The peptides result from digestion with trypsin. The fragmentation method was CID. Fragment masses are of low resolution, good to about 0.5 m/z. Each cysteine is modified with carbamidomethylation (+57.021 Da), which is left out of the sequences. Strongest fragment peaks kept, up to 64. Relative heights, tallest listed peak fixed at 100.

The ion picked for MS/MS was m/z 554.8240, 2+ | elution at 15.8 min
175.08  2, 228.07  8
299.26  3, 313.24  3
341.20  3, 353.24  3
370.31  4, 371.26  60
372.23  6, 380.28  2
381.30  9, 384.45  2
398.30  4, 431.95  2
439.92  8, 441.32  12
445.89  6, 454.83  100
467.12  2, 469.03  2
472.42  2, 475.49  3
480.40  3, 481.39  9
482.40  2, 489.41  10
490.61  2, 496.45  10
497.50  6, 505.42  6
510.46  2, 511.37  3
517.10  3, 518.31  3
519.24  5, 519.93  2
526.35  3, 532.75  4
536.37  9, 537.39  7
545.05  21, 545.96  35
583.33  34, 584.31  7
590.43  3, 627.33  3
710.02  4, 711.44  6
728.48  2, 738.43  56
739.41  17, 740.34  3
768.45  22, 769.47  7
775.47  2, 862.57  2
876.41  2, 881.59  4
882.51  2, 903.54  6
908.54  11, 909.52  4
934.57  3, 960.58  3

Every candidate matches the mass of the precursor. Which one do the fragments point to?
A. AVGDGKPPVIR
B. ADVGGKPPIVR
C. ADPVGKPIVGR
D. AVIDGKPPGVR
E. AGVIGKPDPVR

The peptide is AGVIGKPDPVR (E). b and y ions matched: 7 for A, 4 for B, 4 for C, 6 for D and 16 for E.

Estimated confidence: 99%
Fragment ions: 175.08: y1+, 228.07: b3+, 313.24: a4+, 341.20: b4+, 353.24: y3-H2O+, 371.26: y3+, 372.23: y3+ isotope, 380.28: b5-H2O+, 398.30: b5+, 441.32: y8++, 526.35: b6+, 545.96: parent-H2O++, 583.33: y5+, 584.31: y5+ isotope, 711.44: y6+, 738.43: b8+, 739.41: b8+ isotope, 768.45: y7+, 769.47: y7+ isotope, 881.59: y8+, 882.51: y8+ isotope, 934.57: b10+